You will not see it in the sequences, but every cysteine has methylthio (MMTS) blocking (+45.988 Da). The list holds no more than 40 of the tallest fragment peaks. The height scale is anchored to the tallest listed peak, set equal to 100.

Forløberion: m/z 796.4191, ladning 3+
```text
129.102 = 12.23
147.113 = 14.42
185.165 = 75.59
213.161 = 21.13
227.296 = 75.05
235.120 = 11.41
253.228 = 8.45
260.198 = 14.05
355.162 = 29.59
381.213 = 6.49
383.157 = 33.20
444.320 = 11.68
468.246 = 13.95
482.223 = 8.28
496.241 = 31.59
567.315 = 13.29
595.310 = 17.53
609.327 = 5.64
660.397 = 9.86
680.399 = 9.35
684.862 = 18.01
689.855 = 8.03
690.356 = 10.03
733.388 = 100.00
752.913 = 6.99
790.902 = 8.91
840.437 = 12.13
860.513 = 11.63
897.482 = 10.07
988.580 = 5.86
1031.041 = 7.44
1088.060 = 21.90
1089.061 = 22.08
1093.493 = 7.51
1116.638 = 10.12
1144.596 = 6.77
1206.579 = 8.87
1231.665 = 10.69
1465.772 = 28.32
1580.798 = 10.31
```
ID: VLDN(-17.03)GLLVDPHDQQSISEALLK (prob. 70%)
Annotated peaks: y(1) at 147.113; y(2) at 260.198; y(4) at 444.320; y(6) at 660.397; y(8) at 860.513; y(9) at 988.580; y(10) at 1116.638; y(11) at 1231.665; y(12)^2 at 684.862; y(13) at 1465.772; y(13)^2 at 733.388; y(14) at 1580.798; y(14)^2 at 790.902; y(15)^2 at 840.437; y(20)^2 at 1088.060; y(21)^2 at 1144.596; b(2) at 213.161; b(5) at 482.223; b(6) at 595.310; y(1)-H2O at 129.102; a(2) at 185.165; a(6) at 567.315; PH internal at 235.120; N(-17.03)GLL internal at 381.213; LDN(-17.03)G internal at 383.157

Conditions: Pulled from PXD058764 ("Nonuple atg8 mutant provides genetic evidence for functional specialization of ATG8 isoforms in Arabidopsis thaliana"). The sample is from Arabidopsis thaliana. Sample conditions: strain: Col-0; material: seedlings, 7-day-old; extract: streptavidin pull-down of biotinylated proteins, on-bead trypsin digest. Enzyme: trypsin. Spectra from Orbitrap Exploris 480, fragmentation method HCD.